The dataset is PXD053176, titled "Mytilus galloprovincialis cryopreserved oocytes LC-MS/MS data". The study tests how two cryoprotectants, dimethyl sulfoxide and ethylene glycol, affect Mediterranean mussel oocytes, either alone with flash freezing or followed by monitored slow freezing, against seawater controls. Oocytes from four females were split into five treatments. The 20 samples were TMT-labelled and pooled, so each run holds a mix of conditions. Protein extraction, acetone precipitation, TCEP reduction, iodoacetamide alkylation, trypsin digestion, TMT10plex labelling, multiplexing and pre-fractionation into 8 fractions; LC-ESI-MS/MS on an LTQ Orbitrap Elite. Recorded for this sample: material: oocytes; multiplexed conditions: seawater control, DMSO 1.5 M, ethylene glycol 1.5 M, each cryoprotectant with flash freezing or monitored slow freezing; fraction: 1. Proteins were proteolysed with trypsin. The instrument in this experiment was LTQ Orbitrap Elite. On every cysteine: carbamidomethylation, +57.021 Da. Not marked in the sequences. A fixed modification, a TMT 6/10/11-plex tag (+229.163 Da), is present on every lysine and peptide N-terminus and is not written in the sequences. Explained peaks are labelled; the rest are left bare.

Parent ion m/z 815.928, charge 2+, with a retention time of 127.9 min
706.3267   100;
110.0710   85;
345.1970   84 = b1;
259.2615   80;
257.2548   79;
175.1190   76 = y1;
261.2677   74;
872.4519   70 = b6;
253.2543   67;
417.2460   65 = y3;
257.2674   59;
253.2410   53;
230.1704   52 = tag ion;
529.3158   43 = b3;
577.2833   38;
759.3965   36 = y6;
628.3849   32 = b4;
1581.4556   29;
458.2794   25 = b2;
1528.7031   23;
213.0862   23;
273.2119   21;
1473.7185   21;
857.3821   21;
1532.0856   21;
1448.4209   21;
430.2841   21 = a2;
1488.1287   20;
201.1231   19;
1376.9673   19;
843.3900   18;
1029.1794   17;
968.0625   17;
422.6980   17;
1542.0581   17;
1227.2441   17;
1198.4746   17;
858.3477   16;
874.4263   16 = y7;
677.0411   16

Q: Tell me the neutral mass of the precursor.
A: That works out to 1629.841 Da: (m/z − 1.00728) × 2.

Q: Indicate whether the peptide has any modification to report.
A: No, none.

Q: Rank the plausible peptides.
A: DIAVEDINDLER
Match probability: 99%

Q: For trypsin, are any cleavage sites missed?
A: It has none.

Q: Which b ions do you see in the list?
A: b1, b2, b3, b4 and b6.

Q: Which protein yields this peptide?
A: Cyclin-like domain-containing protein (MGAL_10B032073, A0A8B6HEU1), residues 180 to 191.

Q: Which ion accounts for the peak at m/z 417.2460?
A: The ion y3 gives the peak at m/z 417.2460; it corresponds to the last 3 residues (LER), charge 1+.